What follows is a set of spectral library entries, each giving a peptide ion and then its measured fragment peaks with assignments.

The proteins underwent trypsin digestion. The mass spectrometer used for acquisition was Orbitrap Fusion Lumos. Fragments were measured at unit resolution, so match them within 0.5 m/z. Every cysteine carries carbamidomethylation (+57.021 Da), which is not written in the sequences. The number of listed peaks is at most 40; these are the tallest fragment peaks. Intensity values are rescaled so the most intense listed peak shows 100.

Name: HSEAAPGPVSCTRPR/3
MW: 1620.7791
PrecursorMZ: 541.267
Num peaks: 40
110.11 57 immonium H
129.11 5
175.15 4 y1
180.12 3
197.12 8 a2
201.13 4
217.04 4
218.15 19
225.12 16 b2
272.11 7 y2
288.17 6
296.12 14
306.20 5
324.12 18
341.15 6
381.26 7
395.17 22
478.15 9
486.31 3
487.11 4
496.22 9 b5
524.15 17
535.45 39 precursor-18^3
555.35 15
563.83 63 y10^2
590.69 5
599.20 10 y11^2
632.58 4
634.78 16 y12^2
650.36 10 b7
689.12 3
690.30 4
699.30 39 y13^2
700.02 8
733.83 5 y14-18^2
743.00 100 y14^2
743.77 5
747.83 19
759.36 10 y6-17
776.37 7 y6
Match confidence: high

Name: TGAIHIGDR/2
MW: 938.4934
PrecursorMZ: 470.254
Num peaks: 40
110.03 36 immonium H
129.10 43
130.05 21
131.03 15
136.15 26
144.13 24
158.22 14
159.10 53 b2
160.10 18
175.13 61 y1
185.05 13
195.12 17
215.15 55
223.18 15
225.97 13
229.13 17
230.18 39 b3
243.09 100
251.24 22
258.00 35
283.05 65
299.23 48 y5^2
300.21 68
303.18 24
343.22 28 b4
347.18 23 y3
354.12 20
355.49 21
371.15 71
419.75 14 y8^2
452.43 25
456.67 28
460.32 57 y4
496.17 16
564.30 14
567.22 78
597.28 83 y5
640.81 19
682.28 19
710.32 21 y6
Match confidence: high

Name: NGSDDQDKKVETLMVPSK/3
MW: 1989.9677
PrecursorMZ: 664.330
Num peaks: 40
129.13 20 y1-18
130.13 9
136.08 7
144.20 9
147.10 13 y1
172.14 13 b2
185.11 7
187.22 4
203.13 6
215.13 6
216.13 6
231.26 5
234.12 15 y2
244.13 5
249.19 6
259.10 4 b3
313.24 11 y3-18
331.25 100 y3
332.25 5
339.11 4
357.16 5
430.26 14 y4
490.54 4
535.71 4
561.32 13 y5
586.42 6
607.54 6
626.37 9 y17^3
630.47 7 y11^2
652.69 7
655.26 8
658.75 14
674.29 6 y6
702.02 4
743.33 4
775.45 12 y7
801.34 9
809.53 6 y14^2
867.02 10 y15^2
904.46 11 y8
Match confidence: high

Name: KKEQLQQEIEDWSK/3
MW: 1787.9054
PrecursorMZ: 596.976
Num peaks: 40
101.07 18 a1
129.07 49 y1-18 or b2^2
130.10 27
147.14 26 y1
159.13 43 immonium W
197.14 19
234.16 52 y2
240.13 36 b2-17
242.16 18
257.22 22 b2
258.22 30
291.76 33
300.28 29
314.26 22 b5^2
322.86 28
352.17 20
368.28 18 b3-18
369.35 36
378.27 19 b6^2
386.18 19 b3
420.20 73 y3
433.81 23
442.43 20 b7^2
481.23 20
497.30 33 b4-17
498.16 18
508.78 20 y8-18^2
514.30 19 b4
535.27 56 y4
548.38 18 b13^3 or y13-18^3
591.37 20
610.32 19 b5-17
625.30 23
627.36 34 b5
646.30 24 y5-18
664.28 100 y5
738.36 22 b6-17
755.46 27 b6
777.34 93 y6
906.37 54 y7
Match confidence: high